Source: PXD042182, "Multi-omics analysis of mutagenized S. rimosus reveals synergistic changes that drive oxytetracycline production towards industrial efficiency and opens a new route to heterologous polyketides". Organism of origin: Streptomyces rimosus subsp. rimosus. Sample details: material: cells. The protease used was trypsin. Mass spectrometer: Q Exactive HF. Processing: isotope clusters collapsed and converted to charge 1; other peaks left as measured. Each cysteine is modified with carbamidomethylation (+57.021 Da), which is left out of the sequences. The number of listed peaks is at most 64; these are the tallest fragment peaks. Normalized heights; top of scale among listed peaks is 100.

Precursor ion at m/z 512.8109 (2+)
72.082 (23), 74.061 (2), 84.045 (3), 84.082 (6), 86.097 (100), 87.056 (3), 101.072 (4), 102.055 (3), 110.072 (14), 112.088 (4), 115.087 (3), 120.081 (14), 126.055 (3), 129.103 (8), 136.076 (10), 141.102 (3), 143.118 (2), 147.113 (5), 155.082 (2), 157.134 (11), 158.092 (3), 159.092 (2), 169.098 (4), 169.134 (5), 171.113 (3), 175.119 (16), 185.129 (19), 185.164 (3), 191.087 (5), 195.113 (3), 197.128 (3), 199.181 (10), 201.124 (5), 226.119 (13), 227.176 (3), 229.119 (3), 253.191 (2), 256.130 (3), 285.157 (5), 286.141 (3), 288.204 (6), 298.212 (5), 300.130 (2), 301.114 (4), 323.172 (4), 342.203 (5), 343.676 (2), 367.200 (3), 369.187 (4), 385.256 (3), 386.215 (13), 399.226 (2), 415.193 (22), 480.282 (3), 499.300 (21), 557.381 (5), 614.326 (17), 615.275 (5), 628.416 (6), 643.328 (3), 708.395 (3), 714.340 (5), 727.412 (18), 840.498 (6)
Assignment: LAIIDLPGGR
Match confidence: confident
Other candidates: none in contention
Intensity explained: 53%
Protein match: asparagine synthase (glutamine-hydrolyzing) (asnO5, A0ABY3ZD70)
Location: 51-60
Species: Streptomyces rimosus
Precursor neutral mass: 1023.607 Da
Stretches of unproven order: L1-A2, P7-G9
Assignments:
imm(L/I)	86.097
imm(R-NH3)	112.088
int PG	155.082
a2	157.134
y1-NH3	158.092
y1	175.119
b2	185.129
int II-CO	199.181
int ID-CO	201.124
int II	227.176
int ID	229.119
b3	298.212
int IID	342.203
y4-NH3	369.187
y4	386.215
y5	499.300
y6	614.326
y7	727.412
y8	840.498